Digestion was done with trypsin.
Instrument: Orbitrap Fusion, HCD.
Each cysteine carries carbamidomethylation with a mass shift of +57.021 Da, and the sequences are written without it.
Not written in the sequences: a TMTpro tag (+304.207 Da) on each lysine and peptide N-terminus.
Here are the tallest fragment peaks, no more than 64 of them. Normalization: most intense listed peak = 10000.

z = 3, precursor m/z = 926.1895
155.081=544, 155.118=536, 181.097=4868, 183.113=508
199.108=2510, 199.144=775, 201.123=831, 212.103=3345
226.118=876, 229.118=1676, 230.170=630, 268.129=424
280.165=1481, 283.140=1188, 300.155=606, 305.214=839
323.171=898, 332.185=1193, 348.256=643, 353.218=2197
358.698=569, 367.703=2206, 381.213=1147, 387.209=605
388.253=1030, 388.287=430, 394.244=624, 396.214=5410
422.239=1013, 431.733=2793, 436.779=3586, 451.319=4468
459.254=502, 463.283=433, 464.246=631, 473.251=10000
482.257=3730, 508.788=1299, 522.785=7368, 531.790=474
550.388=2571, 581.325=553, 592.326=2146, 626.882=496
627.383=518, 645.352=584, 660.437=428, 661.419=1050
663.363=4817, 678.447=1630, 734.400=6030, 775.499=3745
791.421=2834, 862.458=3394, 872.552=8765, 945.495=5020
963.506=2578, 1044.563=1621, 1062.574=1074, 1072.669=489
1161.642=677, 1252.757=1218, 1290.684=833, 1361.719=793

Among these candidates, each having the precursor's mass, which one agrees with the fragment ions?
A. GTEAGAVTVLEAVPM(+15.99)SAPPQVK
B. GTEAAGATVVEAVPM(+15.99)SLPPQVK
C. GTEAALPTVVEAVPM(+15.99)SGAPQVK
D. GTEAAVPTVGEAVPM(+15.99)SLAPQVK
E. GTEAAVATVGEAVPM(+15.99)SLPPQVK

(B)
Series b and y, matched ions: 11 for A, 19 for B, 9 for C, 9 for D and 15 for E.

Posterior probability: 0.99
Fragment assignments:
int. TV-H2O	183.11
int. VV	199.14
int. TV	201.12
int. PQ	226.12
int. VE	229.12
int. VEA	300.16
whole tag	305.21
int. PPQ	323.17
y4++	388.25
int. PPQV	422.24
y5++	436.78
y1	451.32
b2	463.28
y2	550.39
b3	592.33
b4-H2O	645.35
y3-H2O	660.44
y3-NH3	661.42
b4	663.36
y3	678.45
b5	734.40
y4	775.50
b6	791.42
b7	862.46
y5	872.55
b8-H2O	945.50
b8	963.51
b9-H2O	1044.56
b9	1062.57
y7	1072.67
b10	1161.64
y9-CH4SO	1252.76
b11	1290.68
b12	1361.72